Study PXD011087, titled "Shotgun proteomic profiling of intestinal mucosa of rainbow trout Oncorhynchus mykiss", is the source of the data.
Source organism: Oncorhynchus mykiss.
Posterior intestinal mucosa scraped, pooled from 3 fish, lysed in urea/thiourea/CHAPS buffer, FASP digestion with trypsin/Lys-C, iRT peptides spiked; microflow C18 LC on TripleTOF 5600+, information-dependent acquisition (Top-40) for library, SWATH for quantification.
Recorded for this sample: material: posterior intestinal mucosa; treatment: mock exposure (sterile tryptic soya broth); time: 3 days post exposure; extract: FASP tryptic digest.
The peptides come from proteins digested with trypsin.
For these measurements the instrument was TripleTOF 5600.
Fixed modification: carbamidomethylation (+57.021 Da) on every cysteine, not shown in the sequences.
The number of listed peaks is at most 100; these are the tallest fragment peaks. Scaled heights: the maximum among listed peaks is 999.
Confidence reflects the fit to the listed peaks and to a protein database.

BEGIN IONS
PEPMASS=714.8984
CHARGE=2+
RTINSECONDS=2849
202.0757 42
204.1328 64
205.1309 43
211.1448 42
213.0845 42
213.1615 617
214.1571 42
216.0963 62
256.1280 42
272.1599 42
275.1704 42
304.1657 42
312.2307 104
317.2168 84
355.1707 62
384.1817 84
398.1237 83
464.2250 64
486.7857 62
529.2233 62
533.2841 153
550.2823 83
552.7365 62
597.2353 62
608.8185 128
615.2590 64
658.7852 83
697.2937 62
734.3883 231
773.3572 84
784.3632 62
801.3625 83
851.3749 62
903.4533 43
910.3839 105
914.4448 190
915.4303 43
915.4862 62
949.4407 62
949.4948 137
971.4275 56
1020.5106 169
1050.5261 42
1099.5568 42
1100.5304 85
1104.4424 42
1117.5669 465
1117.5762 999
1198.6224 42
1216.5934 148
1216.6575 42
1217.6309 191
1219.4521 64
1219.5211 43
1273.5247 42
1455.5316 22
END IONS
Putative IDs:
1. IVVPASQCGSLIGK (prob. 0.75)
2. LVVPASQCGSLIGK (prob. 0.25)
Measured neutral mass: 1427.782 Da
Matched peaks, taking the likeliest candidate:
204.1328	y2
213.1615	b2
256.1280	int PAS
312.2307	b3
317.2168	y3
550.2823	y11-H2O^2+
608.8185	y12^2+
734.3883	y7
949.4948	y9
1020.5106	y10
1099.5568	y11-H2O
1100.5304	y11-NH3
1117.5669	y11
1198.6224	y12-H2O
1216.6575	y12